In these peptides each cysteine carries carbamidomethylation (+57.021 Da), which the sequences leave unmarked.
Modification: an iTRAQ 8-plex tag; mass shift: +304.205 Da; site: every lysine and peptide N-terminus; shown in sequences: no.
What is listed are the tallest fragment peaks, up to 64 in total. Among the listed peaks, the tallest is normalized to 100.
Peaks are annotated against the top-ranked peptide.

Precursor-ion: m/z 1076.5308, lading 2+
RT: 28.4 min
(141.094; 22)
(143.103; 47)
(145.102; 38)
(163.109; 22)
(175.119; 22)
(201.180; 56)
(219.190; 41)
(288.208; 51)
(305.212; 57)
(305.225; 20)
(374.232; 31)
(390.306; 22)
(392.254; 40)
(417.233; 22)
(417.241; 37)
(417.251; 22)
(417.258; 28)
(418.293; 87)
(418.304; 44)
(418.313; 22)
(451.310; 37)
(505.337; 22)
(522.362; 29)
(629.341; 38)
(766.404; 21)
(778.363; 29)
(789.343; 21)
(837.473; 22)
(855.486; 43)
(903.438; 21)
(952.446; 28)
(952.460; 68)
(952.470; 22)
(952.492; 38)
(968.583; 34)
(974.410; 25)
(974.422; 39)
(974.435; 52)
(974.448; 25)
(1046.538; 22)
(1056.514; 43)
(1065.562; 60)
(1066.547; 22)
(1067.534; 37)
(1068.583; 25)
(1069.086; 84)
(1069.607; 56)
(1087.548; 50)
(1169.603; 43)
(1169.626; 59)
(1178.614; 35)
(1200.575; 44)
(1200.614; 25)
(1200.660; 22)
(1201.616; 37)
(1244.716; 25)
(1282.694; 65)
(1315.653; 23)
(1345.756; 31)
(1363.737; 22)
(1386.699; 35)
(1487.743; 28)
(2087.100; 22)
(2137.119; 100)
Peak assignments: y1 (175.119); y2 (288.208); tag ion (305.212); a1 (390.306); y3 (417.241); b1 (418.293); b2 (505.337); y5 (629.341); b4 (766.404); y6 (789.343); b5 (837.473); b6 (952.470); y8 (974.435); b7 (1065.562); precursor-H2O(2+) (1067.534); y9 (1087.548); b8 (1178.614); y10 (1200.614); y11 (1315.653); b10-H2O (1345.756); b10 (1363.737); y12 (1386.699); y13 (1487.743)
Candidate: ISCTADIIGQCPN[+0.9840]ELR [0.95]
Error: -6.3 ppm
Share of listed intensity explained: 35%
Protein's organism: Arachis hypogaea
Order taken from the database: G9-Q10, P12-N13

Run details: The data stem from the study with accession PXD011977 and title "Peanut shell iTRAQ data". Sample species: Arachis hypogaea. Conditions of this sample: run type: fraction series; material: shell; extract: high-pH reversed-phase peptide fraction; itraq channels: mixed treatment conditions. The protein sample was treated with trypsin for digestion. The experiment used TripleTOF 5600 as its mass spectrometer.